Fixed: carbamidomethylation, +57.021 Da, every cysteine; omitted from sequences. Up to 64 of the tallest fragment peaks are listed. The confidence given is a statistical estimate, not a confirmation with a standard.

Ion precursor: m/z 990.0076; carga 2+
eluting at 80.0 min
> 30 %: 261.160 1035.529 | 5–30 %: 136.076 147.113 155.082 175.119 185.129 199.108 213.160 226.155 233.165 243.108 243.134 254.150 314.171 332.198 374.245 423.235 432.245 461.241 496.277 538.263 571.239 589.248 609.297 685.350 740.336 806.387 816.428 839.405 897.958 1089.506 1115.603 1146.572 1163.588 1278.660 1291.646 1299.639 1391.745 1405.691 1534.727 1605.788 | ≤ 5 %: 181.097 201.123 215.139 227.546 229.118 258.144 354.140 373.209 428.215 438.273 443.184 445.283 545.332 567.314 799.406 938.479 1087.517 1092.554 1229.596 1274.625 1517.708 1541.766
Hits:
#1 LFIAENQQPVVMADTFR (firm, 99%)
Mods: none
Chemical formula: C89H139N23O26S
Calculated monoisotopic mass: 1977.9982 Da
Intensity explained: 64%
Backbone bonds with an ion: 14 of 16
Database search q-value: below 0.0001
Source protein: DUF2169 domain-containing protein (MXAN_2096, Q1DAJ9)
Location: 41-57
Species: Myxococcus xanthus
Fragment matches: 1035.529 = y9; 261.160 = b2; 233.165 = a2; 740.336 = y6; 1163.588 = y10; 1405.691 = y12; 423.235 = y3; 374.245 = b3; 1534.727 = y13; 839.405 = y7; 1605.788 = y14; 609.297 = y5; 175.119 = y1; 1291.646 = y11; 185.129 = int(IA); 538.263 = y4; 1146.572 = y10-NH3; 314.171 = int(IAE); 243.108 = int(NQ); 332.198 = int(FIA); 461.241 = int(FIAE); 816.428 = b7; 799.406 = b7-NH3; 1517.708 = y13-NH3; 1274.625 = y11-NH3; 428.215 = int(IAEN); 938.479 = y8; 445.283 = b4

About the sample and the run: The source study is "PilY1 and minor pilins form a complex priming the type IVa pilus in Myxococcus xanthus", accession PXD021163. This sample is of Myxococcus xanthus DK 1622 origin. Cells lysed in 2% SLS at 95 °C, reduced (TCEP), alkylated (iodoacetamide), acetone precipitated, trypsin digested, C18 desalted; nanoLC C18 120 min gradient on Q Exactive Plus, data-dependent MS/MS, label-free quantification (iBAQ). Recorded for this sample: strain: DK1622 derivative. Proteolysis was carried out with trypsin.